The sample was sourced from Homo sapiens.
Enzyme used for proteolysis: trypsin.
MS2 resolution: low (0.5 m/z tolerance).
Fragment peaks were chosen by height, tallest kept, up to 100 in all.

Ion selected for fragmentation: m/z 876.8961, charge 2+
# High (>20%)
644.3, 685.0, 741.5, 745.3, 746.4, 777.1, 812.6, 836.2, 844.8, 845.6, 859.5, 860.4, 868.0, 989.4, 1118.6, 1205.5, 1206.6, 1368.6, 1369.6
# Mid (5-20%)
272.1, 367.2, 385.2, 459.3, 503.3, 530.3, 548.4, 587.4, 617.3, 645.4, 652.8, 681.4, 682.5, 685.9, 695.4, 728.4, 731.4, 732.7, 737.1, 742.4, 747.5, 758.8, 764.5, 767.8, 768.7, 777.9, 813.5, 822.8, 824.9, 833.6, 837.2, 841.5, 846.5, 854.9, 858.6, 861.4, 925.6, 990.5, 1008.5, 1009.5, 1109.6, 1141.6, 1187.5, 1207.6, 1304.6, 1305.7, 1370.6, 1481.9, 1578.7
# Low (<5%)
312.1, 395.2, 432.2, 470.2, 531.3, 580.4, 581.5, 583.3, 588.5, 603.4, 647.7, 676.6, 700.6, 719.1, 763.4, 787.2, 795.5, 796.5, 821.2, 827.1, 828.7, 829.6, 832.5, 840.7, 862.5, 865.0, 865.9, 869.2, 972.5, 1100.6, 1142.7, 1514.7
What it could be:
#1 TVAIYSEQ[Deamidated]DTGQM[Oxidation]HR (confident)
Formula: C72H113N21O28S | Theoretical neutral mass: 1751.7785 Da | Precursor mass error: -0.5 ppm | Intensity explained: 48% | Bond coverage: 13 of 14 | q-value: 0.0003 | Protein match: Pyruvate carboxylase, mitochondrial (PC, P11498) | Protein's organism: Homo sapiens | Order not fixed by the main ion series: T1-V2
Peak identities: y(2) (312.1); y(3) (459.3); y(4) (587.4); y(5) (644.3); y(6) (745.3); y(7) (860.4); y(8) (989.4); y(9) (1118.6); y(10) (1205.5); y(11) (1368.6); y(11)^2 (685.0); y(12)^2 (741.5); y(13)^2 (777.1); b(3) (272.1); b(4) (385.2); b(5) (548.4); b(7) (764.5); b(9) (1008.5); b(10) (1109.6); b(14) (1578.7); y(8)-NH3 (972.5); y(10)-H2O (1187.5); b(4)-H2O (367.2); b(5)-H2O (530.3); b(6)-H2O (617.3); p-H2O^2 (868.0); y(5) M+1 (645.4); y(7) M+1 (861.4); y(8) M+1 (990.5); b(9) M+1 (1009.5); y(10) M+1 (1206.6); y(11) M+1 (1369.6)